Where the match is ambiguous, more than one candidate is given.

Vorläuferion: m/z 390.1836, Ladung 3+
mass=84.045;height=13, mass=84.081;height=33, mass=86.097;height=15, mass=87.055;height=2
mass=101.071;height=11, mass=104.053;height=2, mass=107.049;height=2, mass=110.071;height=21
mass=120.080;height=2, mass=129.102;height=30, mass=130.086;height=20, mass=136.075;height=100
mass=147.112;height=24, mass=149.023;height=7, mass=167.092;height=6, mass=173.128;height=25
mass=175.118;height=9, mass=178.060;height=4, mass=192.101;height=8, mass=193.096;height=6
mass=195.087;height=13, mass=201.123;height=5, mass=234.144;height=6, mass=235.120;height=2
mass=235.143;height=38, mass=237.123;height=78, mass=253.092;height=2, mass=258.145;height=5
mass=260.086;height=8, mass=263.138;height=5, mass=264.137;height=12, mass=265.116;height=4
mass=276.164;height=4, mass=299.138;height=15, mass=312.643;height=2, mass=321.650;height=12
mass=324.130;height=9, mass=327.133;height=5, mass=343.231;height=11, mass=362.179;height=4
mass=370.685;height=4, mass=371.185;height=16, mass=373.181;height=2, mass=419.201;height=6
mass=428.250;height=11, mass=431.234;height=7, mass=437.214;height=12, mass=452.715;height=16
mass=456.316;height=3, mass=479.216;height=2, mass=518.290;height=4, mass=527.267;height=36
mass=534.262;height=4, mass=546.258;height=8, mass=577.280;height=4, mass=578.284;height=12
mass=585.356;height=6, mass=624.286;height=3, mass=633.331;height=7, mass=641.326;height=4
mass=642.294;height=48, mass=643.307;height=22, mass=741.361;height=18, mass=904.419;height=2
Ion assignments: y_1 +R (175.118); y_2 +T (276.164); y_4 +HN (527.267); y_4++ (264.137); y_5 +D (642.294); y_5++ (321.650); y_6 +V (741.361); y_6++ (371.185); y_7 +Y (904.419); y_7++ (452.715); b_2 +TY (265.116); y_3-NH3 (373.181); y_5-H2O (624.286); y_5-H2O++ (312.643); y_6-H2O++ (362.179); a_2 (237.123); YV-CO internal (235.143); DH internal (253.092); YV internal (263.138); YY-CO internal (299.138); YY internal (327.133); Imm-N (87.055); Imm-H (110.071); Imm-Y (136.075)
Possible peptides: {"TYYVDHNTR": 0.99}
Mods: none
Elemental formula: C51H73N15O17
Calculated mass: 1167.5309 Da
Precursor error: -1.6 ppm
Intensity explained: 54%
Cleavages seen: 6 of 8
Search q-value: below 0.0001
Source protein: E3 ubiquitin-protein ligase RSP5 (RSP5, P39940)
Residues: 245-253
Neutral mass: 1167.529 Da

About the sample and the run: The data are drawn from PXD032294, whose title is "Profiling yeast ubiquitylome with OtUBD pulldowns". The sample material stems from Saccharomyces cerevisiae. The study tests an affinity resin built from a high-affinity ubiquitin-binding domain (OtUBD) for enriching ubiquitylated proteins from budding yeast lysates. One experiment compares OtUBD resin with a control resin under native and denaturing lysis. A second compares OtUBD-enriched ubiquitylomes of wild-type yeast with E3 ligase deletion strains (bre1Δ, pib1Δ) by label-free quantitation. The digesting enzyme was trypsin. Instrument = Q Exactive.